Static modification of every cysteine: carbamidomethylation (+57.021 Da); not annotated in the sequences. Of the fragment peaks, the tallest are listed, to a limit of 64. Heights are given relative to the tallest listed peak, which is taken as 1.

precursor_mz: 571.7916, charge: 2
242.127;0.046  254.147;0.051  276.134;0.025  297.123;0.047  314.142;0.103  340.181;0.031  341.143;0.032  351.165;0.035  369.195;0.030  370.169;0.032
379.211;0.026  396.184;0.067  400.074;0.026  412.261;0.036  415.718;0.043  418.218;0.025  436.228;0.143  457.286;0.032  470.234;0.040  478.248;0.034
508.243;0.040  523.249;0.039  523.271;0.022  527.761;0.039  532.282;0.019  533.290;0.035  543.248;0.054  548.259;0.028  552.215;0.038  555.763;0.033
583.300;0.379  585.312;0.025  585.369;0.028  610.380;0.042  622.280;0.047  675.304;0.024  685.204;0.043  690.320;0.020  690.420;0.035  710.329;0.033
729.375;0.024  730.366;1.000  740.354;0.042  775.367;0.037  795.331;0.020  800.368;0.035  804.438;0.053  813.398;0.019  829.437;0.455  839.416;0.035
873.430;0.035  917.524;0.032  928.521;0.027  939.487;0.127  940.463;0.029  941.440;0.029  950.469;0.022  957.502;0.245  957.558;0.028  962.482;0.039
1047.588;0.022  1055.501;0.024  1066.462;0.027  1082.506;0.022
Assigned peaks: y3 +FGR = 379.21 | y4 +G = 436.23 | y5 +F = 583.30 | y6 +F = 730.37 | y7 +V = 829.44 | y8 +Q = 957.50 | b3 +ANQ = 314.14 | y4-H2O = 418.22 | y8-NH3 = 940.46 | y9-NH3++ = 527.76 | b3-NH3 = 297.12 | b4-NH3 = 396.18 | b5-NH3 = 543.25 | b6-NH3 = 690.32 | b9-H2O = 950.47
Putative peptide: ANQVFFGFGR, 0.99
Calculated mass: 1141.5669 Da; Mass error: +1.5 ppm; Backbone bonds with an ion: 6 of 9; Protein's organism: Flavobacterium johnsoniae; Precursor neutral mass: 1141.569 Da; Peptide ends: one end was not made by the enzyme

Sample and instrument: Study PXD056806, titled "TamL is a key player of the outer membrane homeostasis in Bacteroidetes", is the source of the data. The sample was sourced from Flavobacterium johnsoniae. The study asks what the TamA-like lipoprotein TamL does in the Bacteroidota Flavobacterium johnsoniae, using an IPTG-controlled TamL depletion strain. Cells were grown with IPTG (TamL expressed) or without it (TamL depleted), and outer membrane fractions and outer membrane vesicles were compared by label-free proteomics, with lipidomics and pull-downs as further analyses. Conditions of this sample: medium: CYE medium. enzyme=trypsin. What were the spectra measured on? timsTOF Pro.